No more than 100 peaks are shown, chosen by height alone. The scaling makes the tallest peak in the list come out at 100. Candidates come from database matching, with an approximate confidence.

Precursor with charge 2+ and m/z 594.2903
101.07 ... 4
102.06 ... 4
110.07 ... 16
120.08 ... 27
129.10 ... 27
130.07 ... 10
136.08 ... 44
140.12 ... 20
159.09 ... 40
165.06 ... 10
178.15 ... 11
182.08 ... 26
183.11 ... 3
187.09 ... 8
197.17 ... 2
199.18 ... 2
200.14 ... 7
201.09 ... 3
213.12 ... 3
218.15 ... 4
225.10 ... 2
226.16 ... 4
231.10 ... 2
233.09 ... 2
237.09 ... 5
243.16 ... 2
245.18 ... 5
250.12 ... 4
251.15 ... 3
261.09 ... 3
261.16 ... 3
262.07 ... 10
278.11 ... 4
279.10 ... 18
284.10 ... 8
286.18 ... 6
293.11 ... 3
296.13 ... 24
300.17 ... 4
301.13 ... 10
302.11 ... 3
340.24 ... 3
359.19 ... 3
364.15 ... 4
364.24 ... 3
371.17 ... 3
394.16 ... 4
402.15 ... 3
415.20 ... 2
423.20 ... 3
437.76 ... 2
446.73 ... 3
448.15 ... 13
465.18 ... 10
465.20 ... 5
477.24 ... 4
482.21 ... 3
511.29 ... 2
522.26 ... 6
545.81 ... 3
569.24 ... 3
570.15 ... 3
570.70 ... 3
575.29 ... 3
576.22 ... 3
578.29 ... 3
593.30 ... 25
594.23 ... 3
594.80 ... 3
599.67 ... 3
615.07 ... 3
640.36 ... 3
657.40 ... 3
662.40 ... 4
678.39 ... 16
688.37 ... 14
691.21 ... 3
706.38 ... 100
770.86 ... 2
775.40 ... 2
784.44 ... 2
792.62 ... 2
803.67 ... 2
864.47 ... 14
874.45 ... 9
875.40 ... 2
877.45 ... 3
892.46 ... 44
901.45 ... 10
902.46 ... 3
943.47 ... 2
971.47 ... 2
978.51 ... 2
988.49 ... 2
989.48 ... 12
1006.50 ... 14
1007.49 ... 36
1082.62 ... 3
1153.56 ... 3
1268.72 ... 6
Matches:
1. KTEYALWNY - 0.99
Modifications: none
Precursor error: +0.1 ppm
Intensity explained: 53%
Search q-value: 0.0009
Protein's organism: Homo sapiens
Order taken from the database: K1-E3, A5-L6
Annotated peaks: 182.08 (y1) | 296.13 (y2) | 482.21 (y3) | 359.19 (b3) | 522.26 (b4) | 706.38 (b6) | 892.46 (b7) | 446.73 (b7²⁺) | 1006.50 (b8) | 278.11 (y2-H2O) | 279.10 (y2-NH3) | 465.18 (y3-NH3) | 213.12 (b2-NH3) | 575.29 (b5-H2O) | 688.37 (b6-H2O) | 874.45 (b7-H2O) | 988.49 (b8-H2O) | 989.48 (b8-NH3) | 678.39 (a6) | 864.47 (a7) | 978.51 (a8) | 231.10 (int TE) | 293.11 (int EY) | 300.17 (int LW) | 301.13 (int WN) | 364.15 (int EYA) | 394.16 (int TEY) | 465.20 (int TEYA) | 477.24 (int EYAL) | 102.06 (imm(E)) | 136.08 (imm(Y)) | 159.09 (imm(W))

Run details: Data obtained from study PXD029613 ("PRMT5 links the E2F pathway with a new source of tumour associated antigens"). Origin (species): Homo sapiens. Sample conditions: strain: HCT116; material: colon cancer cells. The spectra come from peptides that were not subjected to protease digestion. Run on Orbitrap Fusion Lumos.